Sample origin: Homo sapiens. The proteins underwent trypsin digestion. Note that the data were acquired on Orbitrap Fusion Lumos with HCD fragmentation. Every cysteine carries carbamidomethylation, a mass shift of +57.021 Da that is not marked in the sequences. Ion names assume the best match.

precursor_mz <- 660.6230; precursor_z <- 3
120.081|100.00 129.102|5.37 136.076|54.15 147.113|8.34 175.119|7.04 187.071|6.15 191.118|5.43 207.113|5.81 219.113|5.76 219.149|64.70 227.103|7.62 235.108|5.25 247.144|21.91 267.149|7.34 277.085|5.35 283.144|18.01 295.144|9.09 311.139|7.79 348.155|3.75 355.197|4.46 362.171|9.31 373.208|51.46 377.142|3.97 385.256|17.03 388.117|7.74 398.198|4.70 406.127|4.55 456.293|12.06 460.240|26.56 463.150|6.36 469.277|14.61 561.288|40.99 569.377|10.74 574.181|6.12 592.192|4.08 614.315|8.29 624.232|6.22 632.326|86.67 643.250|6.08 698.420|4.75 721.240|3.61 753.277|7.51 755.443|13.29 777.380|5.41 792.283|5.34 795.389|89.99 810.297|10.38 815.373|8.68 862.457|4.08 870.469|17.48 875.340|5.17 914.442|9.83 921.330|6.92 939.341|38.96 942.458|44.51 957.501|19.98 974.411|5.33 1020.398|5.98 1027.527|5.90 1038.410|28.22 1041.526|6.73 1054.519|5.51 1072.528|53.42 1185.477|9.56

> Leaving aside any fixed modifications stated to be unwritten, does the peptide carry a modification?
Yes, modified as follows: oxidation on M5.

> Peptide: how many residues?
A total of 17 residues.

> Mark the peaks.
147.11: y1, 373.21: y3, 460.24: y4, 561.29: y5, 632.33: y6, 795.39: y7, 398.20: y7++, 942.46: y8, 1041.53: y9, 219.11: b2, 348.16: b3, 624.23: b5, 753.28: b6, 810.30: b7, 939.34: b8, 1038.41: b9, 1185.48: b10, 129.10: y1-H2O, 355.20: y3-H2O, 614.32: y6-H2O, 777.38: y7-H2O, 792.28: b7-H2O, 875.34: b8-CH4SO, 921.33: b8-H2O, 974.41: b9-CH4SO, 1020.40: b9-H2O, 191.12: a2, 187.07: int EG, 207.11: int YA-CO, 219.15: int VF-CO, 227.10: int PE, 235.11: int YA, 247.14: int VF, 277.09: int EM(ox), 283.14: int FY-CO, 311.14: int FY, 388.12: int EEM(ox)-H2O, 406.13: int EEM(ox), 463.15: int EM(ox)EG, 120.08: F immonium, 136.08: Y immonium

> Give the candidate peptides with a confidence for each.
FAEEM(ox)EGEVFYATSPEK
Est. probability: 99%

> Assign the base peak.
At m/z 120.081: F immonium, corresponding to the immonium ion of phenylalanine.